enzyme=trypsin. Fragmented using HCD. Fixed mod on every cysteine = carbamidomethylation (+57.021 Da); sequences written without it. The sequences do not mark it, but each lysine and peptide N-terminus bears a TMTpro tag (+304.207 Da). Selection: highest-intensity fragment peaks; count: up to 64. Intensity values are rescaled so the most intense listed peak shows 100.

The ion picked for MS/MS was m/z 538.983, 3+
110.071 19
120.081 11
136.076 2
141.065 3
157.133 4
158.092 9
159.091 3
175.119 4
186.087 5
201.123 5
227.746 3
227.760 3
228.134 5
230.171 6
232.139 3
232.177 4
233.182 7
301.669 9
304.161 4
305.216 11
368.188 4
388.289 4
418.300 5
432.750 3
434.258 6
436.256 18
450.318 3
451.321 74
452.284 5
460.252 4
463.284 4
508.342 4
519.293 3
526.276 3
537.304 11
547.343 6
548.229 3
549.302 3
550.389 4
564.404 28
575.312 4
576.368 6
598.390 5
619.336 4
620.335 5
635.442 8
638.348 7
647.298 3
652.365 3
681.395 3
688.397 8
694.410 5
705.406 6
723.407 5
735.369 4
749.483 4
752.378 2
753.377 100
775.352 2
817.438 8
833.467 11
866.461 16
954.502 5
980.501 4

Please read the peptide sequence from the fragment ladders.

In neutral form, the 3+ precursor at m/z 538.983 has a mass of 1613.927 Da.

Starting from water plus a proton (19.018), the y series reads from the C-terminus:
y1 451.321: +432.303 = K(+304.21)
y2 564.404: +113.083 = L/I
y3 635.442: +71.038 = A
y4 749.483: +114.041 = N
MH+ - last y ion: 865.45 = a gap of unknown composition

b series, read from the N-terminus, starting from a proton (1.007):
b1 436.256: +435.249 = M with the terminal +304.21
b2 537.304: +101.048 = T
b3 638.348: +101.044 = T
b4 753.377: +115.029 = D
b5 866.461: +113.084 = L/I
b6 980.501: +114.040 = N
Mass difference, last b ion to MH+ minus H2O: 616.42 = a gap of unknown composition

Match: MTTDINALK, calculated mass 1613.931 Da. These steps cannot tell L from I.

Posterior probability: 99%
Fragment annotation: 753.38 -> b4, 451.32 -> y1, 564.40 -> y2, 436.26 -> b1, 866.46 -> b5, 537.30 -> b2, 305.22 -> intact tag, 158.09 -> internal NA-CO, 635.44 -> y3, 638.35 -> b3, 620.34 -> b3-H2O, 228.13 -> internal IN, 186.09 -> internal NA, 749.48 -> y4, 735.37 -> b4-H2O, 980.50 -> b6, 519.29 -> b2-H2O